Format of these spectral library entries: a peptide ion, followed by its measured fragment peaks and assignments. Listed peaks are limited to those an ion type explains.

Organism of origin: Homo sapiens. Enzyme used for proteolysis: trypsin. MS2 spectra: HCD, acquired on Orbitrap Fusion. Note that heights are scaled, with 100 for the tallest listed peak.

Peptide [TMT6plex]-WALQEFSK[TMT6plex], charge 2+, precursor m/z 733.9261
120.081 8 immonium F
230.170 100 whole tag
376.274 41 y1
388.252 7 a1
416.248 17 b1
487.284 8 b2
600.368 3 b3
610.372 4 y3
739.425 3 y4
857.472 4 b5
867.482 4 y5
1051.601 6 y7
Estimated probability: 99%

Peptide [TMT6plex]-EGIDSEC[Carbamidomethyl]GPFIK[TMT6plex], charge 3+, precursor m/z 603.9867
120.080 17 immonium F
133.043 16 immonium C(cam)
155.081 13 internal GP
217.133 22 internal PF-28
230.170 83 whole tag
245.128 9 internal PF
359.212 8 b1
376.275 100 y1
416.234 8 b2
489.360 45 y2
501.323 6 a3
529.318 12 b3
636.427 18 y3
644.344 39 b4
713.365 7 b5-18
731.373 17 b5
733.478 12 y4
790.502 10 y5
860.411 15 b6
992.452 5 a7
1020.449 5 b7
1077.468 8 b8
Estimated probability: 99%

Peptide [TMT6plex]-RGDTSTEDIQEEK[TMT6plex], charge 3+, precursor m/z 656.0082
230.170 50 whole tag
279.663 14 b3^2
372.709 10 y4-18^2
376.275 31 y1
424.226 3 b6^2
487.310 8 y2-18
488.747 14 b7^2
505.314 22 y2
537.254 7 b8-18^2
546.260 100 b8^2
558.317 6 b3
634.362 31 y3
744.411 6 y4-18
745.392 21 y4-17
762.411 17 y4
829.437 4 b6-18
875.494 7 y5
1074.489 7 b8-17
1091.513 32 b8
Estimated probability: 99%